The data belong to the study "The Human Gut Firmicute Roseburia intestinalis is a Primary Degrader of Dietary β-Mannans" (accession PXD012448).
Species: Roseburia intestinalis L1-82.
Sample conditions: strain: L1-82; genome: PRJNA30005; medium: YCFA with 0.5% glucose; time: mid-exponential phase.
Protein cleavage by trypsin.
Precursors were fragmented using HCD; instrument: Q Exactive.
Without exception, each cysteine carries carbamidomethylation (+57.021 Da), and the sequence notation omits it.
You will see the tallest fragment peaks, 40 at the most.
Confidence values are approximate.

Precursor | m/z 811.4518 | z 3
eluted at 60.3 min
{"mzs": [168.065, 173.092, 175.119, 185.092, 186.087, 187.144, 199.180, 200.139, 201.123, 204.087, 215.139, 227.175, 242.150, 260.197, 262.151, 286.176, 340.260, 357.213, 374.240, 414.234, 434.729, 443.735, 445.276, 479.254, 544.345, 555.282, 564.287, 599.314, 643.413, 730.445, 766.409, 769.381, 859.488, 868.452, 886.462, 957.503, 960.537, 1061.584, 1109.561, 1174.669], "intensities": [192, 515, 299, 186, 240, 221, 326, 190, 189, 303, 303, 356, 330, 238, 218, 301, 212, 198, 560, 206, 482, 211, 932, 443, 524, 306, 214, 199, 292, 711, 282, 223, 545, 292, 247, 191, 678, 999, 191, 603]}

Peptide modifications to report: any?
No, none.

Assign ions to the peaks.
{"y(2) +IK": 260.197, "y(3) +N": 374.240, "y(4) +A": 445.276, "y(5) +V": 544.345, "y(6) +V": 643.413, "y(7) +S": 730.445, "y(8) +E": 859.488, "y(9) +T": 960.537, "y(10) +T": 1061.584, "y(11) +L": 1174.669, "b(2) +TA": 173.092, "b(3) +L": 286.176, "b(4) +Q": 414.234, "b(6) +NA": 599.314, "b(9) +TSV": 886.462, "b(10) +A": 957.503, "y(3)-NH3": 357.213, "b(8)-H2O": 769.381, "b(9)-H2O": 868.452, "internal NA": 186.087, "internal TL-CO": 187.144, "internal LL-CO": 199.180, "internal TL": 215.139, "internal LL": 227.175, "internal LQ": 242.150}

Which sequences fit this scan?
TALQNATSVASTLLTTESVVANIK [0.99]

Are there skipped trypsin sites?
There are none.